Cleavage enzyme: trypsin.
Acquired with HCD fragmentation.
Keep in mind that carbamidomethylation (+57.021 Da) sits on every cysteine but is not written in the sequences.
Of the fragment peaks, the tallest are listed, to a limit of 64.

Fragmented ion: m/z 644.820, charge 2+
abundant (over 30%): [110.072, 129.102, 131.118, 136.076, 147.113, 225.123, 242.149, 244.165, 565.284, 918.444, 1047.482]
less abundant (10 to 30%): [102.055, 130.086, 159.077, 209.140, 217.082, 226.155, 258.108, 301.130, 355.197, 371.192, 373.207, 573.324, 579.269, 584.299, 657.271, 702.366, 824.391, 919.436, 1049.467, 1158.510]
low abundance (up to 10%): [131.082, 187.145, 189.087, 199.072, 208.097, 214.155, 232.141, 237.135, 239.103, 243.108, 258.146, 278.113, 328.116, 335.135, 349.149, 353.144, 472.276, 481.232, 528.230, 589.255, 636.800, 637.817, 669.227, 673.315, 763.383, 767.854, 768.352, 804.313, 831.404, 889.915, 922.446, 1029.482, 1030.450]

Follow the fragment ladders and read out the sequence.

The uncharged mass of the precursor at m/z 644.820 (2+) is 1287.625 Da.

The y-ion series, read from the C-terminus, with a start of 19.018 (water plus a proton):
y1 147.113: +128.095 = K
y2 244.165: +97.052 = P
y3 373.207: +129.042 = E
y4 472.276: +99.069 = V
y5 573.324: +101.048 = T
y6 702.366: +129.042 = E
y7 831.404: +129.038 = E
y8 918.444: +87.040 = S
y9 1047.482: +129.038 = E
From: last y ion; to: whole peptide (MH+); difference: 241.15 = a gap that could be L/I + Q

b series (read from the N-terminus; start 1.007, a proton):
b2 242.149: +241.142 = a gap that could be L/I + Q
b3 371.192: +129.043 = E

Result: {241.142}ESEETVEPK, incomplete where a mass is shown.

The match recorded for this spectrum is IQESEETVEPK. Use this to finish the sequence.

241.142 = IQ (calculated 241.143)
The whole peptide comes to 1287.619 Da, against 1287.625 measured.

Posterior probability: 99%
Peaks accounted for:
- 102.055: imm E
- 129.102: y1-H2O
- 130.086: y1-NH3
- 147.113: y1
- 189.087: int ES-CO
- 199.072: int ES-H2O
- 214.155: a2
- 217.082: int ES
- 225.123: b2-NH3
- 226.155: y2-H2O
- 242.149: b2
- 244.165: y2
- 258.108: int QE
- 355.197: y3-H2O
- 371.192: b3
- 373.207: y3
- 472.276: y4
- 573.324: y5
- 579.269: y10-H2O++
- 702.366: y6
- 831.404: y7
- 918.444: y8
- 1029.482: y9-H2O
- 1030.450: y9-NH3
- 1047.482: y9
- 1158.510: y10-NH3